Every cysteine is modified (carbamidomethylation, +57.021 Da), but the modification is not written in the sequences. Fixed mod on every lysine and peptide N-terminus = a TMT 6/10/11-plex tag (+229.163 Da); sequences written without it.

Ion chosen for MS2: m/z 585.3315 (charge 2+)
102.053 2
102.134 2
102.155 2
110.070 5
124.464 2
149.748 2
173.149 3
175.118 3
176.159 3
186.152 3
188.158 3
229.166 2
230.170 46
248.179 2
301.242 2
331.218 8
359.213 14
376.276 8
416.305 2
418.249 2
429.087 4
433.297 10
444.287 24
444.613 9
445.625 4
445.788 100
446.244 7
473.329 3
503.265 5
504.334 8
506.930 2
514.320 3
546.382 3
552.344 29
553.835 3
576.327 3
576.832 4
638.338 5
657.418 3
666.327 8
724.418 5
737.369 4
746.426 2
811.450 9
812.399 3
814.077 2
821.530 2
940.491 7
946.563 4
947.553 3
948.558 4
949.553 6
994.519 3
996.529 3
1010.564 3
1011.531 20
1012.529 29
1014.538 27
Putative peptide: ESGYAGK (confident)
Modifications: only the fixed ones; Chemical formula: C46[13C]8H86N10[15N]2O16; Precursor mass error: -0.8 ppm; Intensity explained: 30%; Bonds covered: 6 of 6; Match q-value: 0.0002; Protein: GMP synthase [glutamine-hydrolyzing] (Gmps, Q4V7C6); Organism: Rattus norvegicus; Measured neutral mass: 1168.648 Da; Order not shown by the fragments: none
Peak labels: y(1) 376.28 | y(2) 433.30 | y(3) 504.33 | y(5) 724.42 | y(6) 811.45 | b(1) 359.21 | b(2) 446.24 | b(3) 503.27 | b(4) 666.33 | b(5) 737.37 | a(1) 331.22 | a(2) 418.25 | a(4) 638.34 | p-H2O^2 576.33 | cleaved tag 230.17 | p-H2O^2 iso1 576.83

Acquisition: Sample organism: Rattus norvegicus. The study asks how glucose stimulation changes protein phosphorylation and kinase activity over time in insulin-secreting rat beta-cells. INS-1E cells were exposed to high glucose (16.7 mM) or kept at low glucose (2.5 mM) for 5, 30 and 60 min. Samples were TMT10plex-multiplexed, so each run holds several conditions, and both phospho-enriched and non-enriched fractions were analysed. Sample conditions: strain: INS-1E; material: cell lysate; medium: Krebs-Ringer bicarbonate HEPES buffer; multiplexed conditions: high glucose 16.7 mM and low glucose 2.5 mM at 5, 30 and 60 min. The digesting enzyme was trypsin. Run on LTQ Orbitrap Elite.